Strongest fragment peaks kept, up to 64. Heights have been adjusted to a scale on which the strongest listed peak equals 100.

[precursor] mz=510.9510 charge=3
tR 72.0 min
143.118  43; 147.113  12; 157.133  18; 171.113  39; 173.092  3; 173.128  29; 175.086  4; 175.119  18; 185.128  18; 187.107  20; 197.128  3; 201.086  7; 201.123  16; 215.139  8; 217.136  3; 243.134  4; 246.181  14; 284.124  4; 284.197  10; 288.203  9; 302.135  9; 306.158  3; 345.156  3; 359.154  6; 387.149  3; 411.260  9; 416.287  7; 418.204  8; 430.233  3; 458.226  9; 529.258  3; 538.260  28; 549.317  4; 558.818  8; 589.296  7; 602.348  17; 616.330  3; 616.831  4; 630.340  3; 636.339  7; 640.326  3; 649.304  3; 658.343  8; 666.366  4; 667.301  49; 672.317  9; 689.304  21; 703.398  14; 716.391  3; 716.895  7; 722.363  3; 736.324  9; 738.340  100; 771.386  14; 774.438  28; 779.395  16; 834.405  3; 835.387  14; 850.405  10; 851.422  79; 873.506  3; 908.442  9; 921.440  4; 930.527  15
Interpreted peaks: y1 = 147.113, y2 = 246.181, y3^2 = 173.128, y4 = 416.287, y6 = 602.348, y7 = 703.398, y8 = 774.438, y9 = 873.506, y10 = 930.527, y11^2 = 558.818, y12^2 = 616.330, y14^2 = 716.391, b2 = 201.123, b6 = 658.343, b6-H2O = 640.326, int(DK[Carboxymethyl]G) = 359.154, int(VDK[Carboxymethyl]G) = 458.226, y12^2 13C = 616.831
Rank 1: VTVDK[Carboxymethyl]GVATGEAVVK
Confidence: 75%
Neutral mass: 1529.831 Da

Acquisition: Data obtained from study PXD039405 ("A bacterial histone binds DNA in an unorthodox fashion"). The protease used was trypsin. Fragmented by HCD.